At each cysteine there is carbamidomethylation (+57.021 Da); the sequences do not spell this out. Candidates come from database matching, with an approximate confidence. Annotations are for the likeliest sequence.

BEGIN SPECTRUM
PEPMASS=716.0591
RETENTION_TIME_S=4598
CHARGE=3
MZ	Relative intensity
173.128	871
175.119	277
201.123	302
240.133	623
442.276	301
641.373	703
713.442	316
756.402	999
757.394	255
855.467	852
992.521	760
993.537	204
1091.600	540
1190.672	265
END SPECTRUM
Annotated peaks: 175.12 -> y1 +R | 442.28 -> y4 +PIG | 641.37 -> y6 +QA | 756.40 -> y7 +D | 855.47 -> y8 +V | 992.52 -> y9 +H | 1091.60 -> y10 +V | 1190.67 -> y11 +V | 201.12 -> b2 +VT | 240.13 -> b3-H2O | 173.13 -> a2
Candidates:
1. VTGLDNLDKVVHVDQAPIGR, 90%
Modified residues: none
Calculated mass: 2145.1542 Da
Mass error: +0.6 ppm
Intensity explained: 89%
Bonds covered: 9 of 19
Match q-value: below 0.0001
Measured neutral mass: 2145.155 Da

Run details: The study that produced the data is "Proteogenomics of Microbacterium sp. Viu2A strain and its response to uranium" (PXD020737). organism=Microbacterium sp. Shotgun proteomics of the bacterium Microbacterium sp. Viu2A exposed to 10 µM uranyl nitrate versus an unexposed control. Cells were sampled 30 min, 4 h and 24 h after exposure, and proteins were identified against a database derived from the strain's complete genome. Recorded for this sample: strain: Viu2A. The digest was prepared with trypsin. Instrument for these spectra: Q Exactive HF.